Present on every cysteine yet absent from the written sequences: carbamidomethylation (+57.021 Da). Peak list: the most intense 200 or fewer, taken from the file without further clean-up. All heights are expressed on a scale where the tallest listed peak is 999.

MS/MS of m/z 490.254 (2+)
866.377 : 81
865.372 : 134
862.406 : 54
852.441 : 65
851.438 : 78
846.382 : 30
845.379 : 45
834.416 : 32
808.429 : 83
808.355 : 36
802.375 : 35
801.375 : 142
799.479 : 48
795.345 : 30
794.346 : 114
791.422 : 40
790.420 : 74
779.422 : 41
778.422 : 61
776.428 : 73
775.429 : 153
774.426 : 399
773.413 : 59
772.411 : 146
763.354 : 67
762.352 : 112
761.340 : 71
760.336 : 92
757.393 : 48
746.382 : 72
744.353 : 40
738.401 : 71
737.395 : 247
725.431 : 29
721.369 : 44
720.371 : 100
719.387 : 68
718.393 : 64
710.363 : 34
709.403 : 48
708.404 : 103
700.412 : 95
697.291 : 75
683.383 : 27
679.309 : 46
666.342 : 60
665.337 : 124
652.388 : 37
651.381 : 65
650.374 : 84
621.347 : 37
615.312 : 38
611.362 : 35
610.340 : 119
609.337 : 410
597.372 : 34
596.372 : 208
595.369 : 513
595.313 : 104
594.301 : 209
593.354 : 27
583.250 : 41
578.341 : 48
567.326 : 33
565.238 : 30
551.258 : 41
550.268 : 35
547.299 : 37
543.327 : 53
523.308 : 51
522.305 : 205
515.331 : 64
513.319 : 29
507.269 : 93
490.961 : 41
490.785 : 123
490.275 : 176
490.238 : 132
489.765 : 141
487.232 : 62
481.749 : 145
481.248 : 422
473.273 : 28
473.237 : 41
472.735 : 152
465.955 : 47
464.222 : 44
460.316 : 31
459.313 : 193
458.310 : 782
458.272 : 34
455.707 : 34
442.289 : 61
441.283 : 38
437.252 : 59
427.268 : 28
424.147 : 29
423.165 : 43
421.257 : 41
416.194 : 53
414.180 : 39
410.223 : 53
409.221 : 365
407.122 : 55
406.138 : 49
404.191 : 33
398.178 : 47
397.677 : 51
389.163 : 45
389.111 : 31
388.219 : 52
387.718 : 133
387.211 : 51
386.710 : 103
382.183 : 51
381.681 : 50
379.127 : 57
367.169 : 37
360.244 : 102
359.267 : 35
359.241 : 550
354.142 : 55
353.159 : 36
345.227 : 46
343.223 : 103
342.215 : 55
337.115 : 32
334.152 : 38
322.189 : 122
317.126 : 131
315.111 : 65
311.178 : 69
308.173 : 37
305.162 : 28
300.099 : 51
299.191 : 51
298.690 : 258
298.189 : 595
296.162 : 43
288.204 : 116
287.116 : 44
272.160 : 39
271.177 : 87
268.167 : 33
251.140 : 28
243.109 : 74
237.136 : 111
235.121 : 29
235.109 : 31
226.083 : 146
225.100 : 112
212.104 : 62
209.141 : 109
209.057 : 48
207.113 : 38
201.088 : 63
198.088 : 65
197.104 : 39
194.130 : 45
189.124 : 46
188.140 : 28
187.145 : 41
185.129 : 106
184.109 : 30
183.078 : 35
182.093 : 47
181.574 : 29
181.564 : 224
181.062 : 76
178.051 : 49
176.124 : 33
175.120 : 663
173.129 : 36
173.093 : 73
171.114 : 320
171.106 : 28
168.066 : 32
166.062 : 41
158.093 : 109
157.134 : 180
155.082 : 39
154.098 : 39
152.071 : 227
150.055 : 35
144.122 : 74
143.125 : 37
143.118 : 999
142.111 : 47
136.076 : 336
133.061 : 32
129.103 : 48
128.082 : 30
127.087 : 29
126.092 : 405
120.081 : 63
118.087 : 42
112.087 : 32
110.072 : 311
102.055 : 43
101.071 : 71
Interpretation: QNQSLSFR
Est. probability: 0.99
Modified residues: none; Elemental formula: C41H66N14O14; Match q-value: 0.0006; Precursor neutral mass: 978.493 Da
Fragment ions: 175.120: y1, 322.189: y2, 409.221: y3, 522.305: y4, 609.337: y5, 737.395: y6, 851.438: y7, 243.109: b2, 158.093: y1-NH3, 305.162: y2-NH3, 719.387: y6-H2O, 720.371: y6-NH3, 834.416: y7-NH3, 225.100: b2-H2O, 226.083: b2-NH3, 353.159: b3-H2O, 354.142: b3-NH3, 101.071: a1, 481.248: precursor-H2O²⁺, 112.087: immonium R-NH3, 120.081: immonium F, 176.124: y1 isotope, 410.223: y3 isotope, 481.749: precursor-H2O²⁺ isotope, 523.308: y4 isotope, 610.340: y5 isotope, 721.369: y6-NH3 isotope, 738.401: y6 isotope, 852.441: y7 isotope

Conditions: Material from Saccharomyces cerevisiae was analysed. Experimental condition: material: cells; medium: medium lacking leucine and uracil. Proteins were subjected to digestion with trypsin. These are HCD spectra acquired on Orbitrap Eclipse.